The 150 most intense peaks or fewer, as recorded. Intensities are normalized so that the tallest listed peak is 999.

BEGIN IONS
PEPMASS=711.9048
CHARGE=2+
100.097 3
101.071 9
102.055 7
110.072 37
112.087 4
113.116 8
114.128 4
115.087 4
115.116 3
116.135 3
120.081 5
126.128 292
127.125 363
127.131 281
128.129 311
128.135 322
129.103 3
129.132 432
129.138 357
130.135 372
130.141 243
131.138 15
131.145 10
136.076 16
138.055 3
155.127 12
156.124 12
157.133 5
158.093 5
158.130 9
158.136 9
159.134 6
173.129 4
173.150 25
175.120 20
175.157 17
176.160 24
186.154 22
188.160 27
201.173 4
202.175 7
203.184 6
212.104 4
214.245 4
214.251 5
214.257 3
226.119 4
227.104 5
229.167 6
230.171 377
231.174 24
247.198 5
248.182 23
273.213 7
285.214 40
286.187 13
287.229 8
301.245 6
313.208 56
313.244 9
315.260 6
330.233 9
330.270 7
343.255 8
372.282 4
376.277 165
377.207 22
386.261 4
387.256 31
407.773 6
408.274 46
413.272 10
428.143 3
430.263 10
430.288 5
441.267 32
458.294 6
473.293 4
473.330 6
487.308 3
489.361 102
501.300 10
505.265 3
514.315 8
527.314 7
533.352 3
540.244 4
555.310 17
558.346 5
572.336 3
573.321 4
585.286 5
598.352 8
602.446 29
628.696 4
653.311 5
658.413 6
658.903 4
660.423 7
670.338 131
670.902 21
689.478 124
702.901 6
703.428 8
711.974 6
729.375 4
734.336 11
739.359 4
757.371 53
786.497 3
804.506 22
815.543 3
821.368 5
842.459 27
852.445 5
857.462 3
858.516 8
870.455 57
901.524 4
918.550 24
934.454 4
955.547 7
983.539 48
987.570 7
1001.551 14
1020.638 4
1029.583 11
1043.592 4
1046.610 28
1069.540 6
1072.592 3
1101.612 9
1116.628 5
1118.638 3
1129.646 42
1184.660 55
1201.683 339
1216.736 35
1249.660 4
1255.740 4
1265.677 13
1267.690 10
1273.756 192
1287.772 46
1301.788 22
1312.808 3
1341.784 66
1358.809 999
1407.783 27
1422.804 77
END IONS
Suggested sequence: [TMT6plex]-M[Oxidation]QNDSILK[TMT6plex] [very likely]
Modified residues: a TMT 6/10/11-plex tag on the N-terminus, oxidation on M1 and a TMT 6/10/11-plex tag on K8
Formula: C55[13C]8H109N13[15N]2O19S
Monoisotopic mass: 1421.7954 Da
Explained intensity: 61%
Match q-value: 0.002
Source protein: Torsin-1A-interacting protein 1 (TOR1AIP1, Q5JTV8)
Location: 301-308
Organism: Homo sapiens
Stretches of unproven order: none
Identified fragments: Imm-Q at 101.071, tag reporter at 126.128, tag reporter at 127.125, tag reporter at 127.131, tag reporter at 128.129, tag reporter at 128.135, tag reporter at 129.132, tag reporter at 129.138, tag reporter at 130.135, tag reporter at 130.141, tag reporter at 131.138, tag reporter at 131.145, tag ion at 230.171, tag ion iso1 at 231.174, y1 at 376.277, b1 at 377.207, b2-64 at 441.267, y2 at 489.361, b2 at 505.265, b3-64 at 555.310, y3 at 602.446, b4-64 at 670.338, y4 at 689.478, precursor-18(2+) at 702.901, b4 at 734.336, b5-64 at 757.371, y5-18 at 786.497, y5 at 804.506, b5 at 821.368, b6-64 at 870.455, y6-17 at 901.524, y6 at 918.550, b6 at 934.454, b7-64 at 983.539, y7-17 at 1029.583, y7 at 1046.610, precursor at 1422.804

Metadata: The biological material was derived from Homo sapiens. Experimental condition: strain: iPSC line with NKX2-1 GFP and SFTPC tdTomato reporters; material: iPSC-derived alveolar epithelial type 2 cells; genotype: doxycycline-inducible KRAS G12D in AAVS1; extract: whole proteome; tmt mix: doxycycline vs vehicle. Cleaved with trypsin. Source instrument: Q Exactive HF-X. The peak lists were processed by MaxQuant, which moves fragments of known charge to their 1+ m/z.